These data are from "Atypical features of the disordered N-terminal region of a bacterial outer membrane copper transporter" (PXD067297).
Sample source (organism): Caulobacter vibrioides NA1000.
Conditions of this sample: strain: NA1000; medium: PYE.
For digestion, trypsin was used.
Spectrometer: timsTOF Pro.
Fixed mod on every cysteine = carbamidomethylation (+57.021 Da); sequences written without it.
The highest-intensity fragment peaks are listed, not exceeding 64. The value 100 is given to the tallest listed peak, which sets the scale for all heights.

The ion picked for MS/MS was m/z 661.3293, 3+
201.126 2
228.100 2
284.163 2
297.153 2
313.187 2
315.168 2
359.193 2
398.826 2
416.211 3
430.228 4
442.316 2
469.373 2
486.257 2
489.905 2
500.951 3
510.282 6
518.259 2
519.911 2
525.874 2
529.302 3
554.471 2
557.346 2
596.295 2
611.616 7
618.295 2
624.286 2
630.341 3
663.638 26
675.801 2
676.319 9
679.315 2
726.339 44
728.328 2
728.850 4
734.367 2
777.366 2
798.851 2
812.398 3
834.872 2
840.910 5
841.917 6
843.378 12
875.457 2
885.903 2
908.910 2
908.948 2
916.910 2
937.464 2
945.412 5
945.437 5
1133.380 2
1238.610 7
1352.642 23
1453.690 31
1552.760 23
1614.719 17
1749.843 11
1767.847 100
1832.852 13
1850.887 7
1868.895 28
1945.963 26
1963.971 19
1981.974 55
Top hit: ITSGAVTGGFSEQKLESDR (prob. 99%)
Formula: C83H136N24O32 | Mass error: -4.6 ppm | Matched intensity: 54% | Backbone bonds with an ion: 9 of 18 | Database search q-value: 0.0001 | Neutral mass: 1980.966 Da | Stretches of unproven order: F10-E12, Q13-R19
Ions assigned: {"1767.847": "y17", "1981.974": "prec", "1453.690": "y13", "1868.895": "y18", "1352.642": "y12", "1552.760": "y14", "1749.843": "y17-H2O", "1850.887": "y18-H2O", "1238.610": "y10", "840.910": "y16^2", "430.228": "b5", "812.398": "y15^2", "529.302": "b6", "630.341": "b7", "875.457": "y7", "284.163": "b3-H2O", "315.168": "SGAV internal", "359.193": "b4"}